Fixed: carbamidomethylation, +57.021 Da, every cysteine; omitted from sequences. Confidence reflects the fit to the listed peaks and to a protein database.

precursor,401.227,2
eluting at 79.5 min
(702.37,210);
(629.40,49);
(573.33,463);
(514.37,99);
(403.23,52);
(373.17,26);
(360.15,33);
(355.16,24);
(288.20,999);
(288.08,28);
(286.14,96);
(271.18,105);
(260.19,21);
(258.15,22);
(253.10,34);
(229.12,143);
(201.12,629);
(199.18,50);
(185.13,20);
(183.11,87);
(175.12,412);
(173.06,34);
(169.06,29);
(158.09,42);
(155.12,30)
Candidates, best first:
  VEGIDLR 99%
PTMs: none; Calculated monoisotopic mass: 800.4392 Da; Share of listed intensity explained: 85%; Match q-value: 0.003; Precursor neutral mass: 800.439 Da; Order taken from the database: none
What each peak is:
(702.37,210) y(6)+;
(629.40,49) ?;
(573.33,463) y(5)+;
(514.37,99) ?;
(403.23,52) y(3)+;
(373.17,26) ?;
(360.15,33) ?;
(355.16,24) ?;
(288.20,999) y(2)+;
(288.08,28) ?;
(286.14,96) b(3)+;
(271.18,105) y(2)-NH3+;
(260.19,21) ?;
(258.15,22) a(3)+;
(253.10,34) ?;
(229.12,143) b(2)+;
(201.12,629) a(2)+;
(199.18,50) ?;
(185.13,20) ?;
(183.11,87) ?;
(175.12,412) y(1)+;
(173.06,34) ?;
(169.06,29) ?;
(158.09,42) y(1)-NH3+;
(155.12,30) ?

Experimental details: Hand-picked colonies rinsed in filtered seawater, collected on 0.2 µm filters and flash frozen; SDS protein extraction, tube-gel trypsin digestion; 4 h C18 nanoLC gradient on a Q Exactive HF, MS1 m/z 380-1280, data-dependent acquisition. Sample conditions: organism: Trichodesmium; material: colonies of mixed morphology; setting: open ocean surface, subtropical Atlantic; extract: SDS protein extract, tryptic digest. Proteins were digested with trypsin. Instrument = Q Exactive HF.